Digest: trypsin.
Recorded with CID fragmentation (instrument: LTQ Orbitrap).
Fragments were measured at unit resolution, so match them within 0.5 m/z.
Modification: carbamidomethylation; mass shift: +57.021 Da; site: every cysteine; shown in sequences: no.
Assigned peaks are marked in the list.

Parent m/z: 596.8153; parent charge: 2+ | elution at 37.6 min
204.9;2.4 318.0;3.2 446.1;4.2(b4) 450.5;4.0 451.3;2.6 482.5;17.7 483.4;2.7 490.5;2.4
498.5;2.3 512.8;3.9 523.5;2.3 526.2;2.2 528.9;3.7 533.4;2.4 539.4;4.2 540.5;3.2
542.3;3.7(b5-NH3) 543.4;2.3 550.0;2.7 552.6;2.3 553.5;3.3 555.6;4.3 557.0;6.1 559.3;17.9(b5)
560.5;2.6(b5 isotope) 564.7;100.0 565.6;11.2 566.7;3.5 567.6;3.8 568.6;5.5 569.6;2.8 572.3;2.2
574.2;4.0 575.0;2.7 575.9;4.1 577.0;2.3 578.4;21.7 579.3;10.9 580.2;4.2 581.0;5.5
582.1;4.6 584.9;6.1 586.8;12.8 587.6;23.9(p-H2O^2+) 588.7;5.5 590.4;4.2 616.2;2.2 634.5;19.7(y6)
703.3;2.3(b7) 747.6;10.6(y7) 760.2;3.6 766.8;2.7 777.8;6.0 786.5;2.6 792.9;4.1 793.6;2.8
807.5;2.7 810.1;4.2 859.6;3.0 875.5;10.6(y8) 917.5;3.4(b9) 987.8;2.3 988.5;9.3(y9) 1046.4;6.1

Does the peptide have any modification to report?
Yes, namely oxidation on M2.

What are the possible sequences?
GM[Oxidation]IQIGSTLEK
Match confidence: 0.99

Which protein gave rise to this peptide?
Uncharacterized protein (Tb11.01.2460, Q383L0), residues 84 to 94.

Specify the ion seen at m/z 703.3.
The peak at m/z 703.3 is b7: the first 7 residues (GMIQIGS), charge 1+.

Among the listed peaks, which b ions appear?
b4, b5, b7 and b9.